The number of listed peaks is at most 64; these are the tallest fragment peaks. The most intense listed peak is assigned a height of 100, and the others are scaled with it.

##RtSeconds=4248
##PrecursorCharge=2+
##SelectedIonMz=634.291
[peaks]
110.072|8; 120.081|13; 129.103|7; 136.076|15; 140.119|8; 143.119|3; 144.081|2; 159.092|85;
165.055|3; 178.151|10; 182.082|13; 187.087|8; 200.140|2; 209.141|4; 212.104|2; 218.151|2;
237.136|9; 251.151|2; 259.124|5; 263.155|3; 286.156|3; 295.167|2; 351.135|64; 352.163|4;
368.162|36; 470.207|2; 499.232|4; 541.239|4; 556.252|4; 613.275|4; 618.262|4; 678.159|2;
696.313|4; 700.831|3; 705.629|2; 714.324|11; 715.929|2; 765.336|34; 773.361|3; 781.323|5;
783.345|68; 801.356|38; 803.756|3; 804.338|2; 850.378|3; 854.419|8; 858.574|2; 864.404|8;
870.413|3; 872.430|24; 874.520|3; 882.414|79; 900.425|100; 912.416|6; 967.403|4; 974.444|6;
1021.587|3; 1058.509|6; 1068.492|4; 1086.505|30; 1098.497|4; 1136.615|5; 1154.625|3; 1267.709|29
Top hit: HVDFGGTSVWY - 0.99
Mods: none
Molecular formula: C60H78N14O17
Explained intensity: 68%
Bonds covered: 9 of 10
Species: Homo sapiens
Observed mass: 1266.567 Da
Annotated peaks: 182.082 [y1 +Y], 368.162 [y2 +W], 237.136 [b2 +HV], 352.163 [b3 +D], 499.232 [b4 +F], 556.252 [b5 +G], 613.275 [b6 +G], 714.324 [b7 +T], 801.356 [b8 +S], 900.425 [b9 +V], 1086.505 [b10 +W], 696.313 [b7-18], 783.345 [b8-18], 882.414 [b9-18], 1068.492 [b10-18], 209.141 [a2], 773.361 [a8], 872.430 [a9], 1058.509 [a10], 286.156 [internal-VW], 110.072 [imm(H)], 120.081 [imm(F)], 136.076 [imm(Y)], 159.092 [imm(W)]

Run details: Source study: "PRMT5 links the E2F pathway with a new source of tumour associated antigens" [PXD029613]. Sample source (organism): Homo sapiens. Conditions of this sample: strain: HCT116; material: colon cancer cells. The peptides under study were measured in the absence of a protease digestion step. Instrument | Orbitrap Fusion Lumos.